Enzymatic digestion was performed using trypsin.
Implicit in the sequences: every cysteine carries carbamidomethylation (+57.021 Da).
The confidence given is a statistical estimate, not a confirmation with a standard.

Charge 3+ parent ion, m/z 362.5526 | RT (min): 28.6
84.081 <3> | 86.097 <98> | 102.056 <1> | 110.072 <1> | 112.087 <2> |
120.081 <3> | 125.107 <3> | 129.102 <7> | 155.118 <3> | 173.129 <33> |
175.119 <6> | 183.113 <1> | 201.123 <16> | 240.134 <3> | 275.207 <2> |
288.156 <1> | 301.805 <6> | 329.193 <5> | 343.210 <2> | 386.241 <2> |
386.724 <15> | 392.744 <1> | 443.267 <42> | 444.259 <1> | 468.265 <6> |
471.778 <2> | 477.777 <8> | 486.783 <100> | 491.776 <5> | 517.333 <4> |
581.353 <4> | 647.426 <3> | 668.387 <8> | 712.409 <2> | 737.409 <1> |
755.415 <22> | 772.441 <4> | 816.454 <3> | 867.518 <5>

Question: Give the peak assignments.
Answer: 175.119 y1 +R; 329.193 y3 +GP; 343.210 y6(2+) +SIR; 772.441 y7 +S; 386.724 y7(2+); 443.267 y8(2+) +L; 486.783 y9(2+) +S; 201.123 b2 +LS; 468.265 y4-NH3; 581.353 y5-NH3; 668.387 y6-NH3; 755.415 y7-NH3; 867.518 y8-H2O; 477.777 y9-H2O(2+); 183.113 b2-H2O; 173.129 a2; 288.156 int. SLS; 444.259 int. SSIR; 86.097 imm. L/I; 112.087 imm. R-NH3

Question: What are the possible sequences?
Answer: LSLSSIRGPR
Confidence: confident
Other contenders: none found

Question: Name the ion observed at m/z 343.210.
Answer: m/z 343.210 is identified as y6(2+), representing the last 6 residues (SIRGPR), charge 2+.

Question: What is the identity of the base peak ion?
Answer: m/z 486.783: y9(2+), the last 9 residues (SLSSIRGPR), charge 2+.

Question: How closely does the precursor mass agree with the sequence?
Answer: The mass error is +0.6 ppm, as the calculated m/z is 362.5524.